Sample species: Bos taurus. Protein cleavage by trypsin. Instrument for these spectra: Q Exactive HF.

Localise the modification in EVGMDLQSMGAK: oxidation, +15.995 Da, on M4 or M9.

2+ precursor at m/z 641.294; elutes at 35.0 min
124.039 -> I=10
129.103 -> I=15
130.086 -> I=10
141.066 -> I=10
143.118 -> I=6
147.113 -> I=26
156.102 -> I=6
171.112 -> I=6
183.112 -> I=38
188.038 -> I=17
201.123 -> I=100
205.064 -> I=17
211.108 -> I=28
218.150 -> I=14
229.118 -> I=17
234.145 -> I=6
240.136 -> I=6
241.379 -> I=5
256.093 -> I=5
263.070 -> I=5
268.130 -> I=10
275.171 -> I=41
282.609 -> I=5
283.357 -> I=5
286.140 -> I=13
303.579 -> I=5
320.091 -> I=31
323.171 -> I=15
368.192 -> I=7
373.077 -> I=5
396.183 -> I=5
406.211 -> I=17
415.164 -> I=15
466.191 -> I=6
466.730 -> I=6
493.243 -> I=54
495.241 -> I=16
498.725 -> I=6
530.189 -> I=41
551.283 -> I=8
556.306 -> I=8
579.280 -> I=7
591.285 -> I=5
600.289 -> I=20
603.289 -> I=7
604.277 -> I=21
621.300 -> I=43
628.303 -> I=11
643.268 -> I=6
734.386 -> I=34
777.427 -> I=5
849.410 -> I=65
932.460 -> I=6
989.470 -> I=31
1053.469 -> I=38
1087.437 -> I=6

The site is M4, and the peptide is written EVGM[Oxidation]DLQSMGAK. Localization to M4 is in line with y5 at 493.243, y6 at 621.300 and y8 at 849.410; localization to M9 is not.

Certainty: 99%
What each peak is: 147.113 y1 | 218.150 y2 | 275.171 y3 | 406.211 y4 | 493.243 y5 | 621.300 y6 | 734.386 y7 | 849.410 y8 | 498.725 y9++ | 1053.469 y10 | 229.118 b2 | 286.140 b3 | 129.103 y1-H2O | 130.086 y1-NH3 | 603.289 y6-H2O | 604.277 y6-NH3 | 466.730 y9-CH4SO++ | 989.470 y10-CH4SO | 211.108 b2-H2O | 268.130 b3-H2O | 415.164 b4-H2O | 530.189 b5-H2O | 643.268 b6-H2O | 201.123 a2 | 205.064 internal GM[Oxidation] | 263.070 internal M[Oxidation]D | 320.091 internal GM[Oxidation]D